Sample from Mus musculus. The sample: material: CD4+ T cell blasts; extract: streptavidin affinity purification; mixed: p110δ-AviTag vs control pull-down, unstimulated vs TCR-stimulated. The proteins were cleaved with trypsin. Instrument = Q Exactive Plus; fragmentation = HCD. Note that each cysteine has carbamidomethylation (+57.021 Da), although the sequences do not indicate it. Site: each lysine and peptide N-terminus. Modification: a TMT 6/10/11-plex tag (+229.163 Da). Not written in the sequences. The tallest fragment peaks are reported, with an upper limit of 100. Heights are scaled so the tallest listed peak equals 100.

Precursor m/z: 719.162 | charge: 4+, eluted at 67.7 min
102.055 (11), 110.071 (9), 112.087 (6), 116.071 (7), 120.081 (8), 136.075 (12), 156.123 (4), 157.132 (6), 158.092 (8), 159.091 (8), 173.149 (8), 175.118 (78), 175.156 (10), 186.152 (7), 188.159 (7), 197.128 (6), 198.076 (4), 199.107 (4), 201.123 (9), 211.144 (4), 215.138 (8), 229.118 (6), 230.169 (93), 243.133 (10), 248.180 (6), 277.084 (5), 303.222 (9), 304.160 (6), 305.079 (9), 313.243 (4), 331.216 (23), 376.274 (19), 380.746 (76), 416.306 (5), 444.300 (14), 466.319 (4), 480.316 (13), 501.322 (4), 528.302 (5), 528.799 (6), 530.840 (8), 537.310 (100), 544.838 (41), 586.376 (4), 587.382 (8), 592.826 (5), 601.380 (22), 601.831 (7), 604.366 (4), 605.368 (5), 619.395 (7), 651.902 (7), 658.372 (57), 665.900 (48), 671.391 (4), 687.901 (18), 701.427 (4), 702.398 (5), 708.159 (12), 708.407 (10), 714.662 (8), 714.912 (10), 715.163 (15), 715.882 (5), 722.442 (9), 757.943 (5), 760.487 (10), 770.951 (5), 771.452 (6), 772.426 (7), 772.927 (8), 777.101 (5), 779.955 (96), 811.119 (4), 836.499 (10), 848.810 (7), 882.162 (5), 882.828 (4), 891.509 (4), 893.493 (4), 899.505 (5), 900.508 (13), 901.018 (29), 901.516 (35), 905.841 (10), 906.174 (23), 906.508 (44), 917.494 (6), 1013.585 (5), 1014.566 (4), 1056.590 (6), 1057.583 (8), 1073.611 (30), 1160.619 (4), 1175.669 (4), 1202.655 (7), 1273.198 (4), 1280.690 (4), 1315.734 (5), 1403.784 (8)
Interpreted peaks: 102.055: immonium E; 112.087: immonium R-NH3; 158.092: y(1)-NH3; 175.118: y(1); 197.128: int(LT-H2O); 199.107: int(PT); 201.123: int(ID-CO); 215.138: int(LT); 229.118: int(ID); 230.169: cleaved tag; 243.133: int(EI); 303.222: a(1); 304.160: y(2); 331.216: b(1); 380.746: y(4)++; 416.306: a(2); 444.300: b(2); 480.316: b(5)++; 528.302: y(7)-H2O++; 528.799: y(7)-NH3++; 537.310: y(7)++; 544.838: b(6)++; 586.376: int(KVE); 592.826: y(8)-H2O++; 601.380: b(7)++; 601.831: y(8)++; 658.372: y(9)++; 665.900: b(8)++; 671.391: int(PTDK); 714.662: p-H2O++++; 714.912: p-NH3++++; 715.163: p-NH3++++ 13C; 715.882: y(10)++; 722.442: b(9)++; 760.487: y(4); 770.951: b(10)-H2O++; 771.452: b(10)-H2O++ 13C; 772.426: y(11)++; 772.927: y(11)++ 13C; 777.101: y(16)+++; 779.955: b(10)++; 836.499: b(11)++; 893.493: y(13)++; 899.505: int(PTDKVE); 900.508: b(18)+++; 901.018: b(12)++; 901.516: b(12)++ 13C; 1056.590: y(7)-NH3; 1057.583: b(15)++; 1073.611: y(7); 1202.655: y(8); 1315.734: y(9)
Top hit: TLTGKEIEIDIEPTDKVER, 99%
Elemental formula: C118[13C]12H220N27[15N]3O41
Theoretical neutral mass: 2872.6366 Da
Bonds covered: 14 of 18
Protein: Ubiquitin-like protein NEDD8 (Nedd8, P29595)
Residues: 7-25
Protein's organism: Mus musculus
Observed mass: 2872.619 Da